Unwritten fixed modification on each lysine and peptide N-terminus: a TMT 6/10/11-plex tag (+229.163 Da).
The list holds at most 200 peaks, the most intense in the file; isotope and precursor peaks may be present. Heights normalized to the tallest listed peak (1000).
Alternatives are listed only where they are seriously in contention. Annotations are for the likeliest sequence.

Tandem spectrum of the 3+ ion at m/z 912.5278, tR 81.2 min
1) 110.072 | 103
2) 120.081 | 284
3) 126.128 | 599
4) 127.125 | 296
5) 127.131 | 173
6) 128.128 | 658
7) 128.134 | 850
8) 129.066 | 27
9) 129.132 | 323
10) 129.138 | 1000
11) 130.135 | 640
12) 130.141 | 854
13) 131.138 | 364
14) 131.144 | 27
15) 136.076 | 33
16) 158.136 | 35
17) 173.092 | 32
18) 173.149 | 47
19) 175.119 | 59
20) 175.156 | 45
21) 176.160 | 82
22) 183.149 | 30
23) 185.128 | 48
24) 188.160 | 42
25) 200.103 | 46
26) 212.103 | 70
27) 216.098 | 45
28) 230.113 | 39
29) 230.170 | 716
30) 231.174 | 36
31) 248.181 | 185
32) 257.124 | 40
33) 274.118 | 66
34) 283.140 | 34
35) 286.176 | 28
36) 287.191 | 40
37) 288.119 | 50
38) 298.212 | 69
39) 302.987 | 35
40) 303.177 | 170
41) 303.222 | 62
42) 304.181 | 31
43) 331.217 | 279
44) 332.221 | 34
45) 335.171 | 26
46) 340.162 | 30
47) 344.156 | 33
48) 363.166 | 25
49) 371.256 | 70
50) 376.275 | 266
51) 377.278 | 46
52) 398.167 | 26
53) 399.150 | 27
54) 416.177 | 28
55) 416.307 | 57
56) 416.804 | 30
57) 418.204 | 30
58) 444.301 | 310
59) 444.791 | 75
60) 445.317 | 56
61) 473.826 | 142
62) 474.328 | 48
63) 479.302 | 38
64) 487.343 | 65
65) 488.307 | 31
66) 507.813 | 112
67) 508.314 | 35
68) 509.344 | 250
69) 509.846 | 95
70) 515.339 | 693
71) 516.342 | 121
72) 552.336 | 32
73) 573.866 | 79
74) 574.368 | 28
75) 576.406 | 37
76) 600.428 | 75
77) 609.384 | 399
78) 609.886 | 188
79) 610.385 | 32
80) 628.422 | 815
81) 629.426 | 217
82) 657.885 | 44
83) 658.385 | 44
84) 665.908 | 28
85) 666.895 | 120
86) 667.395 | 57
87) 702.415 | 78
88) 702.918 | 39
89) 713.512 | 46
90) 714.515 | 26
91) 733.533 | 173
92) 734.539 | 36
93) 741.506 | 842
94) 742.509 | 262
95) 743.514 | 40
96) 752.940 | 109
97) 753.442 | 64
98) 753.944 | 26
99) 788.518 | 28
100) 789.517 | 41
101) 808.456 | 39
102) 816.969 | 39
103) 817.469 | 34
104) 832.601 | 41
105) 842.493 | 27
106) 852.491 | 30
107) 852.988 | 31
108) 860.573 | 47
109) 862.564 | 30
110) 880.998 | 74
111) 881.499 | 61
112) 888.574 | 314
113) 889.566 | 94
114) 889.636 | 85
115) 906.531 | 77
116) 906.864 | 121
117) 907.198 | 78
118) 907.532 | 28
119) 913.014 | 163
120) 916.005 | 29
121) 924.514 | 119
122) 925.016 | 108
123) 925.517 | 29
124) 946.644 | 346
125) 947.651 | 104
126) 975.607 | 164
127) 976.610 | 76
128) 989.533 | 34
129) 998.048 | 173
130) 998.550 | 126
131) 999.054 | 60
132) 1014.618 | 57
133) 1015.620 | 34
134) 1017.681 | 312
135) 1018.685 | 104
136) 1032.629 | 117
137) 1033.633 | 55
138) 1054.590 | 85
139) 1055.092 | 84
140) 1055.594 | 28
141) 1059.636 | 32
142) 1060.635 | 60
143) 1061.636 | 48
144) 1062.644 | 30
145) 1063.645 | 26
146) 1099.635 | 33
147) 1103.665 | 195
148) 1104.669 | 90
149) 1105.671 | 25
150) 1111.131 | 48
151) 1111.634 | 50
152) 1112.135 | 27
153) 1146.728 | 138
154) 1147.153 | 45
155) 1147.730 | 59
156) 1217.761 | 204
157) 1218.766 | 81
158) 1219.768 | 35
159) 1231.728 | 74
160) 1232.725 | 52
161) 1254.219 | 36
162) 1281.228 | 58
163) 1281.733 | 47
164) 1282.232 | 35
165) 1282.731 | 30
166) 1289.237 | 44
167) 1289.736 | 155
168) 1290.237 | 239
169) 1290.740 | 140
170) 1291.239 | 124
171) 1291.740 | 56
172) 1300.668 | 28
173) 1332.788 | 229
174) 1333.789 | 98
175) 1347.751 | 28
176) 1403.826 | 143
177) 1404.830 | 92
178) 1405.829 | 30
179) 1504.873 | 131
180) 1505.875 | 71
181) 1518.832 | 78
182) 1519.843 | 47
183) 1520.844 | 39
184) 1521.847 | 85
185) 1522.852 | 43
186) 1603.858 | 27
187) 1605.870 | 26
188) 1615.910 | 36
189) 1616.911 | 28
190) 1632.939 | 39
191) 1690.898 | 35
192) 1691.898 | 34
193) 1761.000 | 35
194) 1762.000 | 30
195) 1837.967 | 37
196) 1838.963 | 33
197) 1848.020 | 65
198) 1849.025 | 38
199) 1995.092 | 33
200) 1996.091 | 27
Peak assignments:
y1	376.275
y2	733.533
y3	832.601
y4++	445.317
y5	946.644
y5++	473.826
y6	1017.681
y6++	509.344
y7	1146.728
y7++	573.866
y8	1217.761
y8++	609.384
y9++	666.895
y10++	702.415
y11	1504.873
y11++	752.940
y12	1632.939
y12++	816.969
y13++	852.491
y14	1761.000
y14++	880.998
y15	1848.020
y15++	924.514
y16	1995.092
y16++	998.048
y17++	1054.590
y18++	1111.131
b1	331.217
b2	444.301
b3	515.339
b4	628.422
b5	741.506
b6	888.574
b7	975.607
b8	1032.629
b9	1103.665
b10	1231.728
b13	1518.832
y12-NH3	1615.910
y12-NH3++	808.456
y15-NH3++	916.005
y16-NH3++	989.533
b8-H2O	1014.618
a1	303.222
a2	416.307
a3	487.343
a4	600.428
a5	713.512
parent-H2O+++	906.531
int. GA	129.066
int. TA	173.092
int. LA	185.128
int. AQ	200.103
int. QT-H2O	212.103
int. SGA	216.098
int. QT	230.113
int. GAQ	257.124
int. TAD	288.119
int. LAL	298.212
int. SGAQ	344.156
int. FSGA	363.166
int. QTAD	416.177
immonium F	120.081
whole tag	230.170
tag reporter	126.128
tag reporter	127.125
tag reporter	127.131
tag reporter	128.128
tag reporter	128.134
tag reporter	129.132
tag reporter	129.138
tag reporter	130.135
tag reporter	130.141
tag reporter	131.138
tag reporter	131.144
whole tag isotope	231.174
b1 isotope	332.221
y1 isotope	377.278
y5++ isotope	474.328
y6++ isotope	509.846
b3 isotope	516.342
y7++ isotope	574.368
y8++ isotope	609.886
y8++ 2nd isotope	610.385
b4 isotope	629.426
y9++ isotope	667.395
y10++ isotope	702.918
a5 isotope	714.515
y2 isotope	734.539
b5 isotope	742.509
b5 2nd isotope	743.514
y11++ isotope	753.442
y11++ 2nd isotope	753.944
y12++ isotope	817.469
y13++ isotope	852.988
y14++ isotope	881.499
parent-H2O+++ isotope	906.864
parent-H2O+++ 2nd isotope	907.198
parent-H2O+++ 3rd isotope	907.532
y15++ isotope	925.016
y15++ 2nd isotope	925.517
y5 isotope	947.651
b7 isotope	976.610
y16++ isotope	998.550
y16++ 2nd isotope	999.054
b8-H2O isotope	1015.620
y6 isotope	1018.685
b8 isotope	1033.633
y17++ isotope	1055.092
y17++ 2nd isotope	1055.594
b9 isotope	1104.669
b9 2nd isotope	1105.671
y18++ isotope	1111.634
y18++ 2nd isotope	1112.135
y7 isotope	1147.730
y8 isotope	1218.766
y8 2nd isotope	1219.768
b10 isotope	1232.725
y11 isotope	1505.875
b13 isotope	1519.843
b13 2nd isotope	1520.844
y12-NH3 isotope	1616.911
y14 isotope	1762.000
y15 isotope	1849.025
y16 isotope	1996.091
ID: TLALLFSGAQTADAEAGGVKK - 0.99
Mods: only the fixed ones
Elemental formula: C114[13C]12H210N27[15N]3O36
Theoretical neutral mass: 2734.5838 Da
Error: -8.1 ppm
Cleavages seen: 20 of 20
Neutral mass: 2734.562 Da

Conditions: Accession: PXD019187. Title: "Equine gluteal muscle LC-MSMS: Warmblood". The sample was obtained from Equus caballus. Conditions of this sample: strain: Warmblood; material: gluteus medius muscle; mixed groups: myofibrillar myopathy and control horses in one TMT10 set; extract: RIPA buffer protein extract, tryptic peptides. Cleavage enzyme: trypsin. What were the spectra measured on? Q Exactive HF.